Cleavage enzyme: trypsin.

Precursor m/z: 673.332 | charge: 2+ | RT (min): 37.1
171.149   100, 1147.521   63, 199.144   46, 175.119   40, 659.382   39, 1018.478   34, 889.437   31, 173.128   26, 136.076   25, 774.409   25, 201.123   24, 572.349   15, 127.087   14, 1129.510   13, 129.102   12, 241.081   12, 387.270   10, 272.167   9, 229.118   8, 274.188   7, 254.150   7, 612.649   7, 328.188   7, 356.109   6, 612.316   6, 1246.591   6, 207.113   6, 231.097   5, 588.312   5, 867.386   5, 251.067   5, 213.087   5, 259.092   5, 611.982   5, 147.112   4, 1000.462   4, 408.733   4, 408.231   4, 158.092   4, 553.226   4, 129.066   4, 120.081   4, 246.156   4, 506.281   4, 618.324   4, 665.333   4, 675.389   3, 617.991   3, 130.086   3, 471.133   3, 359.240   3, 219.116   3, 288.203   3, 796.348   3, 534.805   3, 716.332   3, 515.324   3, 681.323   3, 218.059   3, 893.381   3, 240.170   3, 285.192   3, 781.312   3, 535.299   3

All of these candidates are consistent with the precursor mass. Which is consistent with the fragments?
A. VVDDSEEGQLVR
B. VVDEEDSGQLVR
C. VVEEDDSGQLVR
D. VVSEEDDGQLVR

Answer: C
Matched b and y ion counts: 8 for A, 10 for B, 13 for C and 8 for D.

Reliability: 99%
Identified fragments:
171.149 → a2
1147.521 → y10
199.144 → b2
175.119 → y1
659.382 → y6
1018.478 → y9
889.437 → y8
774.409 → y7
201.123 → int. VE-CO
572.349 → y5
1129.510 → y10-H2O
241.081 → int. EE-H2O
387.270 → y3
229.118 → int. VE
274.188 → y2
328.188 → b3
1246.591 → y11
231.097 → int. EE-CO
259.092 → int. EE
1000.462 → y9-H2O
158.092 → y1-NH3
515.324 → y4